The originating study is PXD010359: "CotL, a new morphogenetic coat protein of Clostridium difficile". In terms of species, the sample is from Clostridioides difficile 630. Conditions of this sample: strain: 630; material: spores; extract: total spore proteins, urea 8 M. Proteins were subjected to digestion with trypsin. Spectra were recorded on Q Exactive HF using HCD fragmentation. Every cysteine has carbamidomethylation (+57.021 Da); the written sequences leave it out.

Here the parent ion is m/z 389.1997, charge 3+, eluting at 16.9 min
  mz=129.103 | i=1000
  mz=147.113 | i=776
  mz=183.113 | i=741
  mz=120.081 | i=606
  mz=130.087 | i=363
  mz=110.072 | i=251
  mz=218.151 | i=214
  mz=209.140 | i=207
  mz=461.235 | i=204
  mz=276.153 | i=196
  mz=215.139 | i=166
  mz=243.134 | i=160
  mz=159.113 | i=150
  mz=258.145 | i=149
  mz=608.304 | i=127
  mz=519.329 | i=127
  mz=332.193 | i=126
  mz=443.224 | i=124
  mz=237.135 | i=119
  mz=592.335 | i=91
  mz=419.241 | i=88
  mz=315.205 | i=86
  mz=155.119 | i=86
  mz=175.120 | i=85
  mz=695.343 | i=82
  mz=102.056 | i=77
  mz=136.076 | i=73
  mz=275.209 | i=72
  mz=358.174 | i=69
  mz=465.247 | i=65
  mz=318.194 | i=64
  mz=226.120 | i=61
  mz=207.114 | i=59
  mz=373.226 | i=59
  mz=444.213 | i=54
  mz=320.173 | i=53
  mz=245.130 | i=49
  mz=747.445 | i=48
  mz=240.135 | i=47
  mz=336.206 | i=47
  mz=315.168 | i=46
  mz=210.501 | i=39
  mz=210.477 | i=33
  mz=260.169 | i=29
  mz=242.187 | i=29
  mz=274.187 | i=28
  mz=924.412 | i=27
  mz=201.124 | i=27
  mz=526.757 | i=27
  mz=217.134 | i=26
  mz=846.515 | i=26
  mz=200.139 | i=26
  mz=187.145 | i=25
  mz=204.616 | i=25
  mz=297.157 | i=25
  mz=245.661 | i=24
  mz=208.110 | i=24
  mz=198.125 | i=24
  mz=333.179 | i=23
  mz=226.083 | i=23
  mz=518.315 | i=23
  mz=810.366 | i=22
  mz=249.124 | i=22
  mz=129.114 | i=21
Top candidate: IKNN[Deamidated]SFENAK, probability 80%; or IKN[Deamidated]NSFENAK, probability 20%
The doubt is over which residue is modified.
From protein: Isomerase/hydrolase (CD630_08400, Q18A35)
Taxon: Clostridioides difficile
Observed mass: 1164.577 Da
Interpreted peaks (best match): y1-H2O (129.103), y1 (147.113), imm(F) (120.081), y1-NH3 (130.087), y2 (218.151), y4 (461.235), y5 (608.304), y3 (332.193), y4-H2O (443.224), y6 (695.343), imm(E) (102.056), KNN[Deamidated] internal (358.174), y4-NH3 (444.213), y3-NH3 (315.168), b2 (242.187), y8 (924.412), y2-NH3 (201.124), y9(2+) (526.757), y2-H2O (200.139), y7 (810.366)